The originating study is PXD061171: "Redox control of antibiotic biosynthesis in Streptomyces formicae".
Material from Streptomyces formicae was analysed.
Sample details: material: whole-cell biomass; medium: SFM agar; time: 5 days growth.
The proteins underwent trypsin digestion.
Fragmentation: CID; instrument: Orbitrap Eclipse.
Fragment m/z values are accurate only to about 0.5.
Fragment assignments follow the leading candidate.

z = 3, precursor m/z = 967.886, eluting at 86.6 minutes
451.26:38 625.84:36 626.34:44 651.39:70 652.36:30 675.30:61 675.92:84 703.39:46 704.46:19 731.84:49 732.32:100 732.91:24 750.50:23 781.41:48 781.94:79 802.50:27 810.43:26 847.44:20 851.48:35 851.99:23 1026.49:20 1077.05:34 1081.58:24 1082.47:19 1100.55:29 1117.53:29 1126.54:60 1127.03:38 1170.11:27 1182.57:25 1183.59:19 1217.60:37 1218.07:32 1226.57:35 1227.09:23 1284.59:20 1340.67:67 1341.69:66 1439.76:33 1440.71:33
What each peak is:
451.26	y1
626.34	b9++
651.39	y3
652.36	y3 isotope
675.30	b10++
703.39	b4
704.46	b4 isotope
732.32	b11++
750.50	y4
781.94	b12++
802.50	b5
810.43	b13++
851.48	y5
851.99	b14-H2O++ or b14-NH3++
1026.49	b17++
1077.05	b18++
1081.58	y7
1082.47	y7 isotope
1100.55	y18++
1126.54	b19++
1170.11	b20++
1182.57	y8
1183.59	y8 isotope
1226.57	b21++
1340.67	y10
1341.69	y10 isotope
1439.76	y11
1440.71	y11 isotope
Assignment: [TMTpro]-IVADVPVHDVIVGTTDDTVSLK[TMTpro]
Probability: 99%
Alternatives: none
Modified residues: a TMTpro tag on the N-terminus and a TMTpro tag on K22; Formula: C117[13C]14H219N27[15N]4O41; Monoisotopic mass: 2900.6356 Da; Cleavages seen: 14 of 21; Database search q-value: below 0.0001; Protein: Transmembrane protein (KY5_2183, A0A291Q645); Observed mass: 2900.636 Da; Order taken from the database: I1-D4, P6-D9